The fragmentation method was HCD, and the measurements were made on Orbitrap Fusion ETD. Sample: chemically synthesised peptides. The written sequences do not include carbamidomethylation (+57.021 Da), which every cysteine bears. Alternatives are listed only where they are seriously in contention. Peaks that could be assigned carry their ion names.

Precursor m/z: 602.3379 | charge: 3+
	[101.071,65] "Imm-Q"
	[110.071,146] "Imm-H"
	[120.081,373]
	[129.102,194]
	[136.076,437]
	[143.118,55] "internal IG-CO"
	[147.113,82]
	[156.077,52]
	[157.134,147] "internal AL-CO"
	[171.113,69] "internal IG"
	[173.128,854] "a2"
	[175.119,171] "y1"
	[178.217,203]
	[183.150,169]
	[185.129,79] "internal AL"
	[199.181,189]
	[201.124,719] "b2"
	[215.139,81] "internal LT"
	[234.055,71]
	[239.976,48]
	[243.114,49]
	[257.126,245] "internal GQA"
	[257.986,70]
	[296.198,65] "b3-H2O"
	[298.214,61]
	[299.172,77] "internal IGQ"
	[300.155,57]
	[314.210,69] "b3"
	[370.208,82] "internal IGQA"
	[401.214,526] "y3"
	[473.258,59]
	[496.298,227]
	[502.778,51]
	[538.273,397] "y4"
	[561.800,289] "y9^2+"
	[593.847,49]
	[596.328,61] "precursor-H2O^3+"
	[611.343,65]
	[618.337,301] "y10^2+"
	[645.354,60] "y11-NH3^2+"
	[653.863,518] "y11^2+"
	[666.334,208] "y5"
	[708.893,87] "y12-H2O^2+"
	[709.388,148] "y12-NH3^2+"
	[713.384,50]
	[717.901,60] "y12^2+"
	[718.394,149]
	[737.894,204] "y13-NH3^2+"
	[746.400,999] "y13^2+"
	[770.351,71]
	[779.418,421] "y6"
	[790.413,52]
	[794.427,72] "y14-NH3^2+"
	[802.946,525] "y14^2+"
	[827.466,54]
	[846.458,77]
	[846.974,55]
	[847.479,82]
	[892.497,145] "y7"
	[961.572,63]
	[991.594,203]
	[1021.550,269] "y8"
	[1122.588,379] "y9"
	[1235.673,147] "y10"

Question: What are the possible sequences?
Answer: SLIGQALTEILQHPER
Confidence: secure, 99%
Alternative assignments: none found

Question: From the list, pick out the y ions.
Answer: y1, y3, y4, y5, y6, y7, y8, y9, y10, y11, y12, y13 and y14.

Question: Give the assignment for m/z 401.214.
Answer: m/z 401.214 is labelled y3, which refers to the last 3 residues (PER), charge 1+.